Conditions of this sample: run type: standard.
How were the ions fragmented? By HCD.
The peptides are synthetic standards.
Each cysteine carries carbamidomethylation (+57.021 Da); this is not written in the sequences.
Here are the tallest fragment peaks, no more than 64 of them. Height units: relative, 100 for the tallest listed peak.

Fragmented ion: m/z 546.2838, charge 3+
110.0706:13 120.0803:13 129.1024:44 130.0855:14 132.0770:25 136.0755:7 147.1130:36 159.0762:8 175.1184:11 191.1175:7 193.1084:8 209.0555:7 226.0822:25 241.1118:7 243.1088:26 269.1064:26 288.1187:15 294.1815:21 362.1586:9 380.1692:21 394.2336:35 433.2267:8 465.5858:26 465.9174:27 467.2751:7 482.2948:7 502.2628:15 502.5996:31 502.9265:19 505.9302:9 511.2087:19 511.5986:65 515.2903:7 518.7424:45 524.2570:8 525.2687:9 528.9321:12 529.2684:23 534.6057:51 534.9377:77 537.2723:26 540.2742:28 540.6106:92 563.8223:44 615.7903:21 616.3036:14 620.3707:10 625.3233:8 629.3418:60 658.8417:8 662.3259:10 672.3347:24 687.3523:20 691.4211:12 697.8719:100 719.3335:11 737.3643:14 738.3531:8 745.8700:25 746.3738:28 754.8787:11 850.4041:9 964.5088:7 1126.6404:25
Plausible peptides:
* NQHMPLESRHLFK, 99%
PTMs: none; Elemental formula: C72H113N23O19S; Calculated monoisotopic mass: 1635.8304 Da; Precursor error: -0.5 ppm; Matched intensity: 54%
What each peak is:
110.0706 13 immonium H
120.0803 13 immonium F
129.1024 44 y1-H2O
130.0855 14 y1-NH3
132.0770 25 ?
136.0755 7 ?
147.1130 36 y1
159.0762 8 ?
175.1184 11 ?
191.1175 7 ?
193.1084 8 ?
209.0555 7 ?
226.0822 25 b2-NH3
241.1118 7 int HM-CO
243.1088 26 b2
269.1064 26 int HM
288.1187 15 ?
294.1815 21 y2
362.1586 9 b3-H2O
380.1692 21 b3
394.2336 35 y6²⁺
433.2267 8 ?
465.5858 26 y11³⁺
465.9174 27 y11³⁺ iso1
467.2751 7 ?
482.2948 7 ?
502.2628 15 ?
502.5996 31 ?
502.9265 19 ?
505.9302 9 ?
511.2087 19 b4
511.5986 65 ?
515.2903 7 y8²⁺
518.7424 45 ?
524.2570 8 ?
525.2687 9 ?
528.9321 12 ?
529.2684 23 ?
534.6057 51 ?
534.9377 77 ?
537.2723 26 ?
540.2742 28 ?
540.6106 92 p-NH3³⁺
563.8223 44 y9²⁺
615.7903 21 b10²⁺
616.3036 14 ?
620.3707 10 ?
625.3233 8 ?
629.3418 60 y10²⁺
658.8417 8 ?
662.3259 10 ?
672.3347 24 b11²⁺
687.3523 20 ?
691.4211 12 ?
697.8719 100 y11²⁺
719.3335 11 ?
737.3643 14 ?
738.3531 8 ?
745.8700 25 b12²⁺
746.3738 28 b12²⁺ iso1
754.8787 11 ?
850.4041 9 ?
964.5088 7 ?
1126.6404 25 y9